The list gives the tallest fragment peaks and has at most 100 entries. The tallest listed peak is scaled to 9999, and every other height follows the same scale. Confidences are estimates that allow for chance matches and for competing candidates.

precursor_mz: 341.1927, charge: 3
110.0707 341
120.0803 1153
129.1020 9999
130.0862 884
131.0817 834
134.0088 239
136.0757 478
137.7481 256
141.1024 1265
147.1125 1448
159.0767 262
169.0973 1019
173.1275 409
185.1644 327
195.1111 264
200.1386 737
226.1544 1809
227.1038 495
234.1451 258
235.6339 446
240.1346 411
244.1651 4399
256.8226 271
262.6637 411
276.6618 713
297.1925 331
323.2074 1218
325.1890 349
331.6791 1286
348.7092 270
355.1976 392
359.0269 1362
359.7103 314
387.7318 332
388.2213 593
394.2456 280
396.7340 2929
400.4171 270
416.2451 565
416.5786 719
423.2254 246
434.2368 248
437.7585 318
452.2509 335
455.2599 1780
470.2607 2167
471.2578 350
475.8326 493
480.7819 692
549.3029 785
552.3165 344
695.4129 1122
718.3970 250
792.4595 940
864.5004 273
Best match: VAADIKYNK
Match probability: 50%
Not ruled out: none close
Observed mass: 1020.556 Da
Ions assigned: 129.10 -> y1-18; 130.09 -> y1-17; 131.08 -> y2^2+; 136.08 -> Y immonium; 147.11 -> y1; 276.66 -> y4^2+; 452.25 -> b5-18; 470.26 -> b5; 552.32 -> y4

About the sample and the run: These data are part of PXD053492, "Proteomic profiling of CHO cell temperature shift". Biological source: Cricetulus griseus. The sample: strain: CHO-K1 (monoclonal antibody producing); material: cells; medium: SFM-II; treatment: 37 °C (no shift). Digestion was done with trypsin. Instrument and fragmentation method: Orbitrap Eclipse, HCD.